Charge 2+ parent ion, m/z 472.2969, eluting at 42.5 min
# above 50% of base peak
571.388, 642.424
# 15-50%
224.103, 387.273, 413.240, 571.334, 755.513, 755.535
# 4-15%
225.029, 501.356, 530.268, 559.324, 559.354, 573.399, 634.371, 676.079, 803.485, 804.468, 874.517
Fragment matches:
387.273 → y3
571.388 → y5
642.424 → y6
755.513 → y7
Possible peptides:
- STLAALLVR (99%)
Modifications: none
Formula: C42H78N12O12
Calculated mass: 942.5862 Da
Backbone bonds with an ion: 4 of 8
Source protein: Nucleoside/nucleotide kinase (CCNA_03004, A0A0H3CC04)
Location: 64-72
Taxon: Caulobacter vibrioides

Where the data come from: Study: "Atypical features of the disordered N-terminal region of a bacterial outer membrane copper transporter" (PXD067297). Species of origin: Caulobacter vibrioides NA1000. Recorded for this sample: strain: NA1000; medium: PYE. Digestion: trypsin. Instrument: timsTOF Pro.